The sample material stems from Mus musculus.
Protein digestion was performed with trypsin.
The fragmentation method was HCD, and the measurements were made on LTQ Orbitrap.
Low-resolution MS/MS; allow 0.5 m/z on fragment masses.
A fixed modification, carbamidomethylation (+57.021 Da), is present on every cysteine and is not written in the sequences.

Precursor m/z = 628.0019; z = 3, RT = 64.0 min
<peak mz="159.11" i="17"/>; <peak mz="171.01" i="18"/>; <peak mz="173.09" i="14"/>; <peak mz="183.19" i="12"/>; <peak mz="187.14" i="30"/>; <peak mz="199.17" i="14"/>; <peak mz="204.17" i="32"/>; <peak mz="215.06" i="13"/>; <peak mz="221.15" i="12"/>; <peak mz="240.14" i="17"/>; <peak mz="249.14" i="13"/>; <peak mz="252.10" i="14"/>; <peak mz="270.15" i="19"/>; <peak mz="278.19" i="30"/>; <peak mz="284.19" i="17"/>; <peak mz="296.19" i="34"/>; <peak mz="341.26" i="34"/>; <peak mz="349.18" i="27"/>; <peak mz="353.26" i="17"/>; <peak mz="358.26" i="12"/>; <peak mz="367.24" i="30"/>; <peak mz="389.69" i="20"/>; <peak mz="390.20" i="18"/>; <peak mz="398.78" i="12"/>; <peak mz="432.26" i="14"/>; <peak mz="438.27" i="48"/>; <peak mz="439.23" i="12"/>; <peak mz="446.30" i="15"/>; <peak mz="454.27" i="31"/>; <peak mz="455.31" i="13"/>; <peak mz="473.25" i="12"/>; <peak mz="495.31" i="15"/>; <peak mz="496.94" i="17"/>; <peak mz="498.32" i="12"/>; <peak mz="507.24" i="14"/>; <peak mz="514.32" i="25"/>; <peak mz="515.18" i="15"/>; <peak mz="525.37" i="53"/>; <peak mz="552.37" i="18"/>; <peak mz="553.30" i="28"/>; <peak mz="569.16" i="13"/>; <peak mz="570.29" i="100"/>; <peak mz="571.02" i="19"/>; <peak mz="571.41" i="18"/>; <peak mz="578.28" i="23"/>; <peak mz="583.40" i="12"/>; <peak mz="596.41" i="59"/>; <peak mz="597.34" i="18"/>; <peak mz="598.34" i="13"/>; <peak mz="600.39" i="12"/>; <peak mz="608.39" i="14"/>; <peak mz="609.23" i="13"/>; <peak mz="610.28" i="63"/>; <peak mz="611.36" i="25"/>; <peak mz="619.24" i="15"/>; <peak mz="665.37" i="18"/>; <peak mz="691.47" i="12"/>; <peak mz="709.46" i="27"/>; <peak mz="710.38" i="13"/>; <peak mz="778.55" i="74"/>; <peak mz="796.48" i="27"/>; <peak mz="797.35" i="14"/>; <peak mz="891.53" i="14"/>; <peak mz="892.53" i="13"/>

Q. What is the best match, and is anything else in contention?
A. TPAALAALSLTGSGTPPTAAN - 0.99

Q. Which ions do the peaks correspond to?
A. {"y2": 204.17, "y5": 473.25, "y6": 570.29, "b2": 199.17, "b3": 270.15, "b4": 341.26, "b5": 454.27, "b6": 525.37, "b7": 596.41, "b8": 709.46, "b9": 796.48, "y2-17": 187.14, "y6-17": 553.30, "b8-18": 691.47, "b9-18": 778.55, "b10-18": 891.53, "b7 isotope": 597.34, "b9 isotope": 797.35}

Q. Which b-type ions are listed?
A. b2, b3, b4, b5, b6, b7, b8 and b9.